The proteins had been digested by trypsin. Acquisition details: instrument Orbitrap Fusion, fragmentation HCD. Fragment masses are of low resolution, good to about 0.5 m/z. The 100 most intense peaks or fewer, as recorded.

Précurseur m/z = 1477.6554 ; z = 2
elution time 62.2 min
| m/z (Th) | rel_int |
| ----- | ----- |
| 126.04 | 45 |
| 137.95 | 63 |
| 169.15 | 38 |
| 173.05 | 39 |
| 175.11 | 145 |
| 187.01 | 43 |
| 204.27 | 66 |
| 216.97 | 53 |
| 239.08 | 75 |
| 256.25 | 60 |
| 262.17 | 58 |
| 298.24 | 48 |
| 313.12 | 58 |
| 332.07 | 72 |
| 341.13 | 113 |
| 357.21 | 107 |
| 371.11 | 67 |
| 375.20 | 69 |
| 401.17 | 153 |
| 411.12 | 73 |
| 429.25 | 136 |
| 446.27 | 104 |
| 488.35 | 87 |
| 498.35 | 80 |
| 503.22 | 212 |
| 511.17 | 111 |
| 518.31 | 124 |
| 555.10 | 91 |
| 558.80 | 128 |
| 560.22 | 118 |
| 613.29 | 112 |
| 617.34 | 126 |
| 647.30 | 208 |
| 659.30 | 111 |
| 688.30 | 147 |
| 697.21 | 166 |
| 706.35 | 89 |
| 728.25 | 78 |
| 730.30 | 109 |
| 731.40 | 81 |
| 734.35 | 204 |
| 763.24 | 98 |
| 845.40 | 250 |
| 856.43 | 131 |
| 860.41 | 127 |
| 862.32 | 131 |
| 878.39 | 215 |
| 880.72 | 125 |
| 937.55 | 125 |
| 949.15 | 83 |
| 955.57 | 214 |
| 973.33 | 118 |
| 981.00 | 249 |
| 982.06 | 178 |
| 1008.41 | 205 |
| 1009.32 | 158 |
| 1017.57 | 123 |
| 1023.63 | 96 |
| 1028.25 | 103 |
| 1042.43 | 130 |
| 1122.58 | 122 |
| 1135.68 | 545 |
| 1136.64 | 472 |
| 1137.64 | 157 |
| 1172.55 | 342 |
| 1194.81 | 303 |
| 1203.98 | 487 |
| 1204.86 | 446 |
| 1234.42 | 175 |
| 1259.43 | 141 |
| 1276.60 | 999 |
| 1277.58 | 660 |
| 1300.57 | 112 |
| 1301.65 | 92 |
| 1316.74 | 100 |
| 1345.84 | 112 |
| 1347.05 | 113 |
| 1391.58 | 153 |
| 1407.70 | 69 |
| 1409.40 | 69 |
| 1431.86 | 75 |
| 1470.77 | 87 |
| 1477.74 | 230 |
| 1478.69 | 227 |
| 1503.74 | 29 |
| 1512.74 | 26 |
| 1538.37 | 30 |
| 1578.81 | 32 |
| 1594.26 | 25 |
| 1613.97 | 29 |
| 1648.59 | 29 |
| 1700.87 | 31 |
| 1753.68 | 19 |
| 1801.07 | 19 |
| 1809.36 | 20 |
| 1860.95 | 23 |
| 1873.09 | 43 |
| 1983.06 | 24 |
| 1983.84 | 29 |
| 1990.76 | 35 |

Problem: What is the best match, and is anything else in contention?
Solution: VSVDSELDQPSTSMSDPGPFGSSGSGPSSR (0.99)

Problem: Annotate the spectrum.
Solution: 169.15 [b2-H2O]; 175.11 [y1]; 187.01 [b2]; 262.17 [y2]; 332.07 [y3-NH3]; 401.17 [b4]; 429.25 [y4-NH3]; 446.27 [y4]; 488.35 [b5]; 503.22 [y5]; 617.34 [b6]; 647.30 [y7]; 730.30 [b7]; 734.35 [y8]; 845.40 [b8]; 860.41 [y10-H2O]; 878.39 [y10]; 955.57 [b9-H2O]; 973.33 [b9]; 1008.41 [y11-NH3]; 1009.32 [y11-NH3 M+1]; 1042.43 [a10]; 1122.58 [y12]; 1276.60 [y14]; 1277.58 [y14 M+1]; 1391.58 [y15]

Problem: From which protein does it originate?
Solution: Rab11 family-interacting protein 5 (Rab11fip5, Q6ZQ33), residues 736 to 765.

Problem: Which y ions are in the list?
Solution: y1, y2, y4, y5, y7, y8, y10, y12, y14 and y15.

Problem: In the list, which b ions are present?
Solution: b2, b4, b5, b6, b7, b8 and b9.

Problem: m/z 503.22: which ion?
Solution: m/z 503.22 is labelled y5, which refers to the last 5 residues (GPSSR), charge 1+.